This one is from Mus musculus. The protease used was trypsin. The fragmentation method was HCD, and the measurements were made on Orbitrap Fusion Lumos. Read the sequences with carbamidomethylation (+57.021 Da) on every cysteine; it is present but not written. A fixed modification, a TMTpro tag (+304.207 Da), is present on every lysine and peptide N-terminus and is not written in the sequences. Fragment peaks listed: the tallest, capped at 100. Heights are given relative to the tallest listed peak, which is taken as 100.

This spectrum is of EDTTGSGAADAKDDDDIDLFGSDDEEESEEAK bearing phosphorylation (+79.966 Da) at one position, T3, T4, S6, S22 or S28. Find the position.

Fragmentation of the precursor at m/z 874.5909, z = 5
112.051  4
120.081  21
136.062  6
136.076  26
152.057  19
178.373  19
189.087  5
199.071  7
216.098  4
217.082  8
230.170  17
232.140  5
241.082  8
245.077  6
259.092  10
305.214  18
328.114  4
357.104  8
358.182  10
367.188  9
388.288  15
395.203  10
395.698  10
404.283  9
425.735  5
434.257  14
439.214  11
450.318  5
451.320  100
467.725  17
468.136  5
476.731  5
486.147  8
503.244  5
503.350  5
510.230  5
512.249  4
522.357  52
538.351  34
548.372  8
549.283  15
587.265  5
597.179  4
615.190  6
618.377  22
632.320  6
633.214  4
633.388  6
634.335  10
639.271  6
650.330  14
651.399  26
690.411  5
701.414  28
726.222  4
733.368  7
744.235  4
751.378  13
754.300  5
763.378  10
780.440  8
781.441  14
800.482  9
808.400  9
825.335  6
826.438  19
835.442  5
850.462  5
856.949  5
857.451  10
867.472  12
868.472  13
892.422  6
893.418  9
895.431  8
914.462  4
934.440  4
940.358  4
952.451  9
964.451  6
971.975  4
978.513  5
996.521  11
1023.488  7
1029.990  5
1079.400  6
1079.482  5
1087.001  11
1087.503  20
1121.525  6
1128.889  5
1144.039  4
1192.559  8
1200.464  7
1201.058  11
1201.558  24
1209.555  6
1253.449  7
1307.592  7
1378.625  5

EDTTGSGAADAKDDDDIDLFGS[+79.9663]DDEEESEEAK, modified at S22. What is seen for y5 at 867.472 and y6 at 996.521 fits S22 and does not fit S28. Ion(s) b7 at 952.451, b16^2 at 1087.001 and b18^2 at 1201.058: match for S22, no match for S6. b4 at 751.378, b16^2 at 1087.001 and b18^2 at 1201.058: consistent with S22, not with T4.

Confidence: confident, 98%
Identified fragments: 451.320 is y1, 522.357 is y2, 651.399 is y3, 780.440 is y4, 867.472 is y5, 996.521 is y6, 434.257 is b1, 549.283 is b2, 650.330 is b3, 751.378 is b4, 808.400 is b5, 895.431 is b6, 952.451 is b7, 1023.488 is b8, 1209.555 is b10, 856.949 is b12^2, 914.462 is b13^2, 971.975 is b14^2, 1087.001 is b16^2, 1201.058 is b18^2, 633.388 is y3-H2O, 978.513 is y6-H2O, 632.320 is b3-H2O, 733.368 is b4-H2O, 934.440 is b7-H2O, 216.098 is int SGA, 690.411 is int ADAK, 120.081 is F immonium, 305.214 is tag ion, 857.451 is b12^2 13C, 868.472 is y5 13C, 1087.503 is b16^2 13C, 1201.558 is b18^2 13C